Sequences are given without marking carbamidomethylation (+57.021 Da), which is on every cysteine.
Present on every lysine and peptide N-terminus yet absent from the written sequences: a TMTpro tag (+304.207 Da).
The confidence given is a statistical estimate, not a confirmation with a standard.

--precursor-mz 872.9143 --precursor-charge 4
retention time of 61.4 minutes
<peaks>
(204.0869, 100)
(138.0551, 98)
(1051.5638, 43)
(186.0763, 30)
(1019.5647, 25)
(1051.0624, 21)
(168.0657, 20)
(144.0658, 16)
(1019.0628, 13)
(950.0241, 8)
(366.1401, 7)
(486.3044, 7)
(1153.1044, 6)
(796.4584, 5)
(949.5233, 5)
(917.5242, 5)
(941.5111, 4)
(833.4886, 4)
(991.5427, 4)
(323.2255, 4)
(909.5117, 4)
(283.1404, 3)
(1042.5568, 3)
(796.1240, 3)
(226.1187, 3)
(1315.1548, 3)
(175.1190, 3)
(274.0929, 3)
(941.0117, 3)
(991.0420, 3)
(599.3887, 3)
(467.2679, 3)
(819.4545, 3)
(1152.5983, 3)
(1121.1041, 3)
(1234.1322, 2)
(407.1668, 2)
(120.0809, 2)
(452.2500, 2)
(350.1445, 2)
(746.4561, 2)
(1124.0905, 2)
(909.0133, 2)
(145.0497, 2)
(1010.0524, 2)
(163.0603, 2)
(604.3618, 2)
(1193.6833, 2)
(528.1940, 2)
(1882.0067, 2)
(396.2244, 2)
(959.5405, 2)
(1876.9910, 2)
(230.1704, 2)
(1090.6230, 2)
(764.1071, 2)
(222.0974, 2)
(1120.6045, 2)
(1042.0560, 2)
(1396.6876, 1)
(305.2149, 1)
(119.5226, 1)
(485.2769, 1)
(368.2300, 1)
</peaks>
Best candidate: M(+15.99)IENGSLSFLPTLR with an N-glycan of about 1591 Da, composition not settled
How sure: 90%
Close rivals: nothing close
Measured neutral mass: 3487.628 Da
Fragment ions:
imm. F	120.0809
HexNAc fragment oxonium	138.0551
HexNAc fragment oxonium	144.0658
HexNAc-2H2O oxonium	168.0657
y(1)	175.1190
HexNAc-H2O oxonium	186.0763
HexNAc oxonium	204.0869
tag ion	305.2149
HexHexNAc oxonium	366.1401
b(1)	452.2500
y(4)	486.3044
Hex2HexNAc oxonium	528.1940
y(5)	599.3887
y(6)	746.4561
y(7)	833.4886
Y0²⁺	949.5233
Y0²⁺ M+1	950.0241
Y1²⁺	1051.0624
Y1²⁺ M+1	1051.5638
y(10)	1090.6230
Y1+Fuc²⁺	1124.0905
b(8)	1152.5983

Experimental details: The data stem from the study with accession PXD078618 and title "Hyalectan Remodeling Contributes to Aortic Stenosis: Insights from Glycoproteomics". Sample from Homo sapiens. Glycoproteomic profiling of human aortic valve leaflets to study extracellular matrix and proteoglycan (hyalectan) remodeling in calcific aortic valve disease. Control valves from transplant donors were compared with noncalcified and calcified regions of diseased valves, multiplexed by TMTpro labelling with a pooled reference channel. Guanidine HCl extracts of valve leaflets; reduction, alkylation, trypsin/LysC digestion, C18 cleanup, TMTpro 16plex labelling, HILIC-Z glycopeptide enrichment into 16 fractions; nanoLC C18 on Orbitrap Ascend with HCD-alt-EThcD. Sample details: material: aortic valve leaflet; extract: guanidine HCl extract, glycopeptide enriched (HILIC-Z); multiplexed groups: control valve, noncalcified and calcified regions of diseased valve, pooled reference. Proteolytic enzyme: trypsin. Tandem mass spectra were obtained on Orbitrap Ascend by means of HCD fragmentation.